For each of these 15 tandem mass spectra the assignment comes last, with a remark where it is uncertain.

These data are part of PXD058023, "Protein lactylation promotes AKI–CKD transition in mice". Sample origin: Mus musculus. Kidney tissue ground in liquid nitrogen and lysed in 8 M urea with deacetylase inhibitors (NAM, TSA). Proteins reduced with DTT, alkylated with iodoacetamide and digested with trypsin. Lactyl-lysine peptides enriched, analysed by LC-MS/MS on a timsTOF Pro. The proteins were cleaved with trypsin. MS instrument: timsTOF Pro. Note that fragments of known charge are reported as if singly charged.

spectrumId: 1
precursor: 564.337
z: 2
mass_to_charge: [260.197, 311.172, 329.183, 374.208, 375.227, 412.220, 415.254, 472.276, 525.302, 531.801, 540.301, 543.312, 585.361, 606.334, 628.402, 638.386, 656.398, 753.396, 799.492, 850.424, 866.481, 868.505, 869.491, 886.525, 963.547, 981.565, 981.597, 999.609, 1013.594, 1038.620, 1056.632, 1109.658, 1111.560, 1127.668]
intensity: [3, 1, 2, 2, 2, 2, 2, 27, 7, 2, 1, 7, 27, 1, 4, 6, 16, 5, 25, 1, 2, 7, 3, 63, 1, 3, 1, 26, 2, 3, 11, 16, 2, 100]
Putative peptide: AGLSK[+86.0368]LPDLK
Reliability: fairly high
Chemical formula: C51H90N12O16
Neutral mass: 1126.659 Da
Order not shown by the fragments: none
Peaks accounted for:
- 260.197: y2
- 375.227: y3
- 472.276: y4
- 585.361: y5
- 799.492: y6
- 886.525: y7
- 999.609: y8
- 1056.632: y9
- 329.183: b4
- 543.312: b5
- 656.398: b6
- 981.565: b9
- 868.505: y7-H2O
- 869.491: y7-NH3
- 981.597: y8-H2O
- 1038.620: y9-H2O
- 311.172: b4-H2O
- 525.302: b5-H2O
- 638.386: b6-H2O
- 963.547: b9-H2O
- 628.402: a6
- 1127.668: prec
- 415.254: int. LSK[+86.0368]
- 540.301: int. K[+86.0368]LPD

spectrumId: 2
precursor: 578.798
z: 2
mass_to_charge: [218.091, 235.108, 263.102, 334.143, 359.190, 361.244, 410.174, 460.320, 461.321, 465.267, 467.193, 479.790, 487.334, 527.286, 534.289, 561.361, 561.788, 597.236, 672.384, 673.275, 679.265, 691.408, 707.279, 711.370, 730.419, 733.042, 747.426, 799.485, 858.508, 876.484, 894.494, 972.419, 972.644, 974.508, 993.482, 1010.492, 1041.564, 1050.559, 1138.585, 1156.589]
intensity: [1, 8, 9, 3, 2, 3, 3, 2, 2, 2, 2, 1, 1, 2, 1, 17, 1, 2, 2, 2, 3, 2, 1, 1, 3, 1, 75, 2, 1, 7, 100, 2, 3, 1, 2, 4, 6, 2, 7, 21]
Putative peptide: DFFGETVK[+86.0368]K
Reliability: fairly high
Chemical formula: C54H81N11O17
Neutral mass: 1155.581 Da
Order not shown by the fragments: none
Peaks accounted for:
- 361.244: y2
- 460.320: y3
- 561.361: y4
- 747.426: y6
- 894.494: y7
- 1041.564: y8
- 263.102: b2
- 410.174: b3
- 467.193: b4
- 1010.492: b8
- 672.384: y5-H2O
- 876.484: y7-H2O
- 679.265: b6-H2O
- 235.108: a2
- 1156.589: prec
- 334.143: int. FGE

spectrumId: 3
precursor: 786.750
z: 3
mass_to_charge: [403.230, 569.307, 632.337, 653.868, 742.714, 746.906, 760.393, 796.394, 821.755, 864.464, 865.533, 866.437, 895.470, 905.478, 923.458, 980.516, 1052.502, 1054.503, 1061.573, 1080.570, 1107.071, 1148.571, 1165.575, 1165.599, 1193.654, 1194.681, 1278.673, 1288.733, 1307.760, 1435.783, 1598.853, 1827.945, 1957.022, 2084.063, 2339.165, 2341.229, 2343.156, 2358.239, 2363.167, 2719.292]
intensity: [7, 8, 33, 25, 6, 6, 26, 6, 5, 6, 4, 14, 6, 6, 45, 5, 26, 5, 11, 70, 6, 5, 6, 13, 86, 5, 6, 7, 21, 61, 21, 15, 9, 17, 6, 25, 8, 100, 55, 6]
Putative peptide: LRPSDPEAK[+86.0368]ILEYQTQQQK
Reliability: fairly high
Chemical formula: C103H168N28O35
Neutral mass: 2357.228 Da
Order not shown by the fragments: L1-D5, P6-A8, Q18-K19
Peaks accounted for:
- 403.230: y3
- 632.337: y5
- 760.393: y6
- 923.458: y7
- 1052.502: y8
- 1165.575: y9
- 1278.673: y10
- 746.906: y11++
- 895.470: y14++
- 569.307: b5
- 866.437: b8
- 1080.570: b9
- 1193.654: b10
- 653.868: b11++
- 1435.783: b12
- 1598.853: b13
- 1827.945: b15
- 2084.063: b17
- 1148.571: y9-NH3
- 1288.733: b11-H2O
- 905.478: b15-H2O++
- 2358.239: prec

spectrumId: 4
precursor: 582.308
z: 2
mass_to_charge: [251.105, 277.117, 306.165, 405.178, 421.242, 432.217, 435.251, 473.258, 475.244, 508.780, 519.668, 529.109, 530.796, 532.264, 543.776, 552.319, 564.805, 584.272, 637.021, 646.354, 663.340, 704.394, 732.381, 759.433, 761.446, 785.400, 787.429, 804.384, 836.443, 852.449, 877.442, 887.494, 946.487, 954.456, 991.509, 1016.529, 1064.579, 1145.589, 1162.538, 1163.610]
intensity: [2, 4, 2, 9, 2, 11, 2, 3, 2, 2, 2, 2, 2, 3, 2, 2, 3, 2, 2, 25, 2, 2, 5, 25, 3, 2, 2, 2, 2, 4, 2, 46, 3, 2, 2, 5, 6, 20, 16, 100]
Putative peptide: FEQLK[+86.0368]QER
Reliability: fairly high
Chemical formula: C51H82N14O17
Neutral mass: 1162.601 Da
Order not shown by the fragments: Q6-R8
Peaks accounted for:
- 432.217: y3
- 646.354: y4
- 759.433: y5
- 887.494: y6
- 1016.529: y7
- 508.780: y7++
- 277.117: b2
- 405.178: b3
- 732.381: b5
- 435.251: y6-H2O++
- 704.394: a5

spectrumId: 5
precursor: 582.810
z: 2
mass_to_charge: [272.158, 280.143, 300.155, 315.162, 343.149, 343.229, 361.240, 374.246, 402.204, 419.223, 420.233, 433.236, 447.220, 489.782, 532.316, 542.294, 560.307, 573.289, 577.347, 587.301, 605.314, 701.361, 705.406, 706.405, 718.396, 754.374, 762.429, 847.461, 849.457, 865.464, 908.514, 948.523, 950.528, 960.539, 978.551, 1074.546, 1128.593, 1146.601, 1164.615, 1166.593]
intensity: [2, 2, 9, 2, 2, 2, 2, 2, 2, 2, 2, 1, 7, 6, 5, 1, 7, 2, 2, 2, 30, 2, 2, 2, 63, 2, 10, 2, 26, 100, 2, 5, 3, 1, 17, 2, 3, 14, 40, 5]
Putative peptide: GEIFLDEK[+86.0368]K
Reliability: fairly high
Chemical formula: C53H85N11O18
Neutral mass: 1163.605 Da
Order not shown by the fragments: G1-E2, D6-E7, K8-K9
Peaks accounted for:
- 361.240: y2
- 605.314: y4
- 718.396: y5
- 865.464: y6
- 433.236: y6++
- 978.551: y7
- 489.782: y7++
- 300.155: b3
- 447.220: b4
- 560.307: b5
- 587.301: y4-H2O
- 847.461: y6-H2O
- 960.539: y7-H2O
- 542.294: b5-H2O
- 272.158: a3
- 1164.615: prec
- 374.246: int. IFL

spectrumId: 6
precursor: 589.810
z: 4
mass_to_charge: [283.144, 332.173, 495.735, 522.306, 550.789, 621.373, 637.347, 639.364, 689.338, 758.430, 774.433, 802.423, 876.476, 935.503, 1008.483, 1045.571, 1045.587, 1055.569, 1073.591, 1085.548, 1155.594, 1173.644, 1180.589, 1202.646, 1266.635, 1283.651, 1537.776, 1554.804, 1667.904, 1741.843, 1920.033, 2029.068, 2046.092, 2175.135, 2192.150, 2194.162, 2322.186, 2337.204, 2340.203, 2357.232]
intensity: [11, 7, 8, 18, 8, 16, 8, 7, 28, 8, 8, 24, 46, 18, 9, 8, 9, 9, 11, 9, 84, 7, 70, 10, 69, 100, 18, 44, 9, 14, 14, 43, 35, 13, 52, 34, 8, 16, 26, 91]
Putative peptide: YFQHLLGK[+86.0368]QADNPHVALYR
Reliability: low
Neutral mass: 2355.211 Da
Peaks accounted for:
- 522.306: y4
- 621.373: y5
- 758.430: y6
- 1155.594: y10
- 1283.651: y11
- 1554.804: y13
- 1667.904: y14
- 2046.092: y17
- 689.338: b5
- 802.423: b6
- 1073.591: b8
- 1266.635: y11-NH3
- 1537.776: y13-NH3
- 2029.068: y17-NH3
- 2175.135: y18-H2O
- 1055.569: b8-H2O
- 283.144: a2
- 774.433: a6
- 1045.587: a8

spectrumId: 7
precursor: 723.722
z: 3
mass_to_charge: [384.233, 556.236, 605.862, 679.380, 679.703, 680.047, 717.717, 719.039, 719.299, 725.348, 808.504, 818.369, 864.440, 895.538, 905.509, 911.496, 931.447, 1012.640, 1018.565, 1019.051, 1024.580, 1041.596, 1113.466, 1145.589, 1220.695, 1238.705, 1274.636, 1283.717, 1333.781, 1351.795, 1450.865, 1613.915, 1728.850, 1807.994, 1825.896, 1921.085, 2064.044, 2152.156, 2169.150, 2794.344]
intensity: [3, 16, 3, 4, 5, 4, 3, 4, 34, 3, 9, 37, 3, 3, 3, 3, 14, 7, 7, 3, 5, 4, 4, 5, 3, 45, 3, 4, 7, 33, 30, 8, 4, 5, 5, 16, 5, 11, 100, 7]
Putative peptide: LNRPLTLSEK[+86.0368]IVYGHLDD
Reliability: fairly high
Chemical formula: C97H157N25O31
Neutral mass: 2168.144 Da
Order not shown by the fragments: L1-R3, P4-L7, G14-H15
Peaks accounted for:
- 556.236: y5
- 719.299: y6
- 818.369: y7
- 931.447: y8
- 1145.589: y9
- 1274.636: y10
- 384.233: b3
- 808.504: b7
- 895.538: b8
- 1024.580: b9
- 1238.705: b10
- 1351.795: b11
- 1450.865: b12
- 1613.915: b13
- 1807.994: b15
- 1921.085: b16
- 1018.565: b17++
- 1220.695: b10-H2O
- 1333.781: b11-H2O
- 717.717: prec-H2O+++
- 2169.150: prec

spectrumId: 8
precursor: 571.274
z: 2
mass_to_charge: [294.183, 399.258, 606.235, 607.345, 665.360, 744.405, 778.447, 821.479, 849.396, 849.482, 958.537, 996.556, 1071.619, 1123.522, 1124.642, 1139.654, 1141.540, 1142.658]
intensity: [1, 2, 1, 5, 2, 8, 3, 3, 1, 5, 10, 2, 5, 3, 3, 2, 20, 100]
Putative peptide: C[+57.0215]C[+57.0215]K[+86.0368]AFLEK
Reliability: low
Neutral mass: 1140.533 Da
Peaks accounted for:
- 607.345: y5
- 821.479: y6
- 606.235: b4
- 1141.540: prec

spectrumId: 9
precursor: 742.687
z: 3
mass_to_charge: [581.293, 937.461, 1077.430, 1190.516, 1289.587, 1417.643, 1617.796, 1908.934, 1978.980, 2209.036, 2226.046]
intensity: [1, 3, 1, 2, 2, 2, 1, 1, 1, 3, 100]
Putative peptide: C[+57.0215]SYDEHAK[+86.0368]LVQEVTDFAK
Reliability: very low
Neutral mass: 2225.039 Da
Peaks accounted for:
- 581.293: y5
- 937.461: y8
- 1978.980: y16
- 1077.430: b8
- 1190.516: b9
- 1289.587: b10
- 1417.643: b11
- 2226.046: prec

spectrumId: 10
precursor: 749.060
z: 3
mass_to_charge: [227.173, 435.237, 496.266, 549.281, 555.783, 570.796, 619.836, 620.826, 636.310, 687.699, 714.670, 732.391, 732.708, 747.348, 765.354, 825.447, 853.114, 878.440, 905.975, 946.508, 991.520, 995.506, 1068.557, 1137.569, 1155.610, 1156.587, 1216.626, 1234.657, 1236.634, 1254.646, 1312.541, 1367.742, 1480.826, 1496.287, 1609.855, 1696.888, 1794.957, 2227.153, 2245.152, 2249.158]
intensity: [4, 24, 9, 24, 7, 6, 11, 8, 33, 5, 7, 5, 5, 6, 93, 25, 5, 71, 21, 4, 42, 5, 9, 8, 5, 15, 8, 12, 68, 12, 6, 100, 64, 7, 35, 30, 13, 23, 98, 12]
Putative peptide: RK[+86.0368]DPELWGSVLLESNPYR
Reliability: fairly high
Chemical formula: C101H157N27O31
Neutral mass: 2244.158 Da
Order not shown by the fragments: R1-L6, S9-V10, P16-R18
Peaks accounted for:
- 435.237: y3
- 549.281: y4
- 636.310: y5
- 765.354: y6
- 878.440: y7
- 991.520: y8
- 496.266: y8++
- 1234.657: y11
- 825.447: b6
- 1068.557: b8
- 1254.646: b10
- 1367.742: b11
- 1480.826: b12
- 1609.855: b13
- 1696.888: b14
- 905.975: b15++
- 747.348: y6-H2O
- 1216.626: y11-H2O
- 1137.569: b9-H2O
- 1236.634: b10-H2O
- 732.391: b12-NH3++

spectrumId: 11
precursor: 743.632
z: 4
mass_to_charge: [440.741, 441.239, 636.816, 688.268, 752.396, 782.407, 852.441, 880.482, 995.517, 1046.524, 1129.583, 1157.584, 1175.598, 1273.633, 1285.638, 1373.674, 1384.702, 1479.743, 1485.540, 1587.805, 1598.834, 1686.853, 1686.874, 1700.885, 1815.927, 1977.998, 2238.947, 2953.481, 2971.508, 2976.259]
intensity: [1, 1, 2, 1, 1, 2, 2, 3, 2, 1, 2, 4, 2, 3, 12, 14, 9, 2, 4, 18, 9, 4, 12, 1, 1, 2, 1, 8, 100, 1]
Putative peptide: LKEHC[+57.0215]IVNYQVK[+86.0368]TFSGQTHGFVHR
Reliability: low
Neutral mass: 2970.499 Da
Peaks accounted for:
- 752.396: y6
- 636.816: y11++
- 1373.674: y12
- 1587.805: y13
- 1686.874: y14
- 1977.998: y16
- 1046.524: y17++
- 440.741: b7++
- 1157.584: b9
- 1285.638: b10
- 1384.702: b11
- 1598.834: b12
- 1129.583: a9
- 2971.508: prec

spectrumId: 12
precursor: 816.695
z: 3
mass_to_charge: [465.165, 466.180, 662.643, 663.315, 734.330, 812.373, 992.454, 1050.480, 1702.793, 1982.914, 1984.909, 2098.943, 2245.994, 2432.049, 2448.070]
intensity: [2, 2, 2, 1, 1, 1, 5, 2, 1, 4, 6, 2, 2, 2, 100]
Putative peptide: SDFDPGQDTYQHPPK[+86.0368]DSSGQR
Reliability: very low
Neutral mass: 2447.063 Da
Peaks accounted for:
- 992.454: y17++
- 2098.943: y18
- 2245.994: y19
- 465.165: b4
- 2448.070: prec

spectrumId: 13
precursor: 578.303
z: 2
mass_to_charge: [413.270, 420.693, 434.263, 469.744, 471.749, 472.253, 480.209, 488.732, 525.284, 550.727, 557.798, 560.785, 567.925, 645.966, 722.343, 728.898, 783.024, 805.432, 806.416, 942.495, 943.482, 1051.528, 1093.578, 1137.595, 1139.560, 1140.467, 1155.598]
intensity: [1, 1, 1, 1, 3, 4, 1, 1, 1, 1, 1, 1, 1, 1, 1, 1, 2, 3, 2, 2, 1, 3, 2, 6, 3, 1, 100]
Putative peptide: NVHELEK[+72.0211]SK
Reliability: very low
Alternative assignments: NVHELEKSK[+72.0211] (very low)
Neutral mass: 1154.591 Da
Peaks accounted for (first sequence):
- 434.263: y3
- 805.432: y6
- 942.495: y7
- 471.749: y7++
- 722.343: b6
- 1155.598: prec

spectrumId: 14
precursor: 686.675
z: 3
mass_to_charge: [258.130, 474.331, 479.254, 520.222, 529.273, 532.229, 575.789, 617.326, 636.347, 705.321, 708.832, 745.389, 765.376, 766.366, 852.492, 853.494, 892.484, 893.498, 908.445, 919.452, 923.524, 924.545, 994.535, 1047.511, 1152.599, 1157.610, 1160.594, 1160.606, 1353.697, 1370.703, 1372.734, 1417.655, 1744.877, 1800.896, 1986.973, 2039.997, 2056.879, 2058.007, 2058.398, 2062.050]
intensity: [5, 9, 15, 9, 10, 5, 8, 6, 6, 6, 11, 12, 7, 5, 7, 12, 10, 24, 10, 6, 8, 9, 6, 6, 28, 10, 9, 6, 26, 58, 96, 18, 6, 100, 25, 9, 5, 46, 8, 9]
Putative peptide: AWGK[+86.0368]IGGHGAEYGAEALER
Reliability: low
Neutral mass: 2057.003 Da
Peaks accounted for:
- 617.326: y5
- 745.389: y7
- 908.445: y8
- 708.832: y14++
- 765.376: y15++
- 1800.896: y17
- 1986.973: y18
- 529.273: b4
- 575.789: b11++
- 2058.007: prec

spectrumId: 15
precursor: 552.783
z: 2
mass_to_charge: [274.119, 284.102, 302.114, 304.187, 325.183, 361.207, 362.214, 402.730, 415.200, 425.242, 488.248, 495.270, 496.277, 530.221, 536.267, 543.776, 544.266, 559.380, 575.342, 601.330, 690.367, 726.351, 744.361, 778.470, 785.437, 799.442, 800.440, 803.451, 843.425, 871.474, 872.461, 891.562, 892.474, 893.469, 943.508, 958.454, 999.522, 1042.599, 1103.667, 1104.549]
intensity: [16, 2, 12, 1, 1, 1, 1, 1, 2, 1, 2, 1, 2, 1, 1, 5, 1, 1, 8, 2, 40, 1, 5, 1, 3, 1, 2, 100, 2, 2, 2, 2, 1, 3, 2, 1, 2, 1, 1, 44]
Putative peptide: DWLDK[+86.0368]VDK
Reliability: fairly high
Chemical formula: C50H77N11O17
Neutral mass: 1103.551 Da
Order not shown by the fragments: none
Peaks accounted for:
- 361.207: y3
- 575.342: y4
- 690.367: y5
- 803.451: y6
- 495.270: y7++
- 302.114: b2
- 415.200: b3
- 530.221: b4
- 744.361: b5
- 843.425: b6
- 958.454: b7
- 785.437: y6-H2O
- 284.102: b2-H2O
- 726.351: b5-H2O
- 274.119: a2
- 543.776: prec-H2O++
- 544.266: prec-NH3++